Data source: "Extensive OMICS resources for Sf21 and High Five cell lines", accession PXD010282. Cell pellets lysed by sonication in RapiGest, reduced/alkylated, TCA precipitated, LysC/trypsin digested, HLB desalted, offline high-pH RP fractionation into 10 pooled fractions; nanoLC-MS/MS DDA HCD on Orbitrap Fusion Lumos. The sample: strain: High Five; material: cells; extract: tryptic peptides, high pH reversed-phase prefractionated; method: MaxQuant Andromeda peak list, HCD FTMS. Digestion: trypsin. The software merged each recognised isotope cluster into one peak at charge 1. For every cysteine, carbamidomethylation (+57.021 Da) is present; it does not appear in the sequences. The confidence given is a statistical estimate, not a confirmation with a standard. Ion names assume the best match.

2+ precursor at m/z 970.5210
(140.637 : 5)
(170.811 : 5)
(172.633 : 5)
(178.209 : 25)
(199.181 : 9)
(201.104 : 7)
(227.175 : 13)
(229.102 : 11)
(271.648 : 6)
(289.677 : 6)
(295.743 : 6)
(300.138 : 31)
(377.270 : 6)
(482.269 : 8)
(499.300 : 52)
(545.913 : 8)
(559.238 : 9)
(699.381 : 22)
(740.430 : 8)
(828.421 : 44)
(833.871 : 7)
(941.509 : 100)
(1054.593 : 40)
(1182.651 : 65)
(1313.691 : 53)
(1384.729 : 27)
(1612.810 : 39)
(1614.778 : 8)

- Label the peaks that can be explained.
  199.181: a2
201.104: internal-PM-CO
227.175: b2
229.102: internal-PM
300.138: internal-PMA
482.269: y4-NH3
499.300: y4
559.238: internal-PMAMQ
699.381: y6
828.421: y7
941.509: y8
1054.593: y9
1182.651: y10
1313.691: y11
1384.729: y12
1612.810: y14

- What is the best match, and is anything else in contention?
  {"LLTPMAMQILEAEPQVR": "high, 99%"}

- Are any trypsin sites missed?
  None were missed.